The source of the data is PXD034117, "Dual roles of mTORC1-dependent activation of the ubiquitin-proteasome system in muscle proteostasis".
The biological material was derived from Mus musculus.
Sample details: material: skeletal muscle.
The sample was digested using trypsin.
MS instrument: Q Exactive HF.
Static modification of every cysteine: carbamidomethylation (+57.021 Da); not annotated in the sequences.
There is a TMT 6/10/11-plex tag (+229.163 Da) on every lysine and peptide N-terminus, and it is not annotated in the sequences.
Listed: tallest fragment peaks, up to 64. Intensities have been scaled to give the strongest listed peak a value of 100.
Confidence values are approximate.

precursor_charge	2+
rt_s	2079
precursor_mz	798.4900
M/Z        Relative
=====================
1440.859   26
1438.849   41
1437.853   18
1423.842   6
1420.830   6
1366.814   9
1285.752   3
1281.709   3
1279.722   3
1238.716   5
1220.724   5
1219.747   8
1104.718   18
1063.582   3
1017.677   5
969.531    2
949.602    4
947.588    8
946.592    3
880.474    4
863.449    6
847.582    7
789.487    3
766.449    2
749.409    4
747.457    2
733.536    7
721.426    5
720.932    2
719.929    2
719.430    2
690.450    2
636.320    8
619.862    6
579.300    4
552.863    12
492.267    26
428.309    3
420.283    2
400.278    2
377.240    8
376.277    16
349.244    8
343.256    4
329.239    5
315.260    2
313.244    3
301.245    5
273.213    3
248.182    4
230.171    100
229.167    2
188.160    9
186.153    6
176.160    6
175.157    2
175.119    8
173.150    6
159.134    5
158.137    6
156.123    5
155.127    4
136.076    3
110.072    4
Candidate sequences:
  FDSGLNKK (confidence 0.99)
Mods: only the fixed ones | Formula: C64[13C]12H125N14[15N]3O19 | Matched intensity: 47% | Source protein: Sodium/potassium-transporting ATPase subunit beta-3 (Atp1b3, P97370) | Taxon: Mus musculus
Ion assignments:
mz,ion
230.171,intact tag
349.244,a1
376.277,y1
377.240,b1
492.267,b2
552.863,y6 2+
579.300,b3
636.320,b4
733.536,y2
749.409,b5
789.487,parent-H2O 2+
847.582,y3
863.449,b6
1017.677,y5
1104.718,y6
1219.747,y7